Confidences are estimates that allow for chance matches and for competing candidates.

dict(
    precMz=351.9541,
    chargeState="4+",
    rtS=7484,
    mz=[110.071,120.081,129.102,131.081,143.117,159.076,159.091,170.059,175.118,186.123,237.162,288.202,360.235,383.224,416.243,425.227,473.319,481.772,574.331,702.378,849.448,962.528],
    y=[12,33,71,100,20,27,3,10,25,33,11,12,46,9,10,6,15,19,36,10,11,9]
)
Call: SAVGKLFNDLGKR (0.99)
Molecular formula: C62H105N19O18; Calculated monoisotopic mass: 1403.7885 Da; Matched intensity: 76%; Cleavages seen: 8 of 12; Neutral mass: 1403.787 Da; Residues whose order the peaks leave open: S1-A2, G4-K5, N8-D9, G11-K12
Fragment matches:
m/z 131.081: a2
m/z 360.235: y3
m/z 574.331: y10^2+
m/z 120.081: imm F
m/z 186.123: internal GK
m/z 159.076: b2
m/z 175.118: y1
m/z 481.772: y8^2+
m/z 473.319: y4
m/z 237.162: y4^2+
m/z 849.448: y7
m/z 702.378: y6
m/z 416.243: y11^3+
m/z 383.224: y10^3+
m/z 962.528: y8
m/z 425.227: y7^2+

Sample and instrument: Sample from Pseudomonas putida KT2440. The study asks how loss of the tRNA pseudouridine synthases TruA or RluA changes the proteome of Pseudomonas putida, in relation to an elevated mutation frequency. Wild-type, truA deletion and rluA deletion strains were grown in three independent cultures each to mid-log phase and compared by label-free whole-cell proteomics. Experimental condition: strain: PaW85 (KT2440 isogenic); material: whole cells; genotype: wild type; medium: M9 glucose + casamino acids; time: mid-log phase. Proteolysis was carried out with trypsin. Recorded on LTQ Orbitrap XL.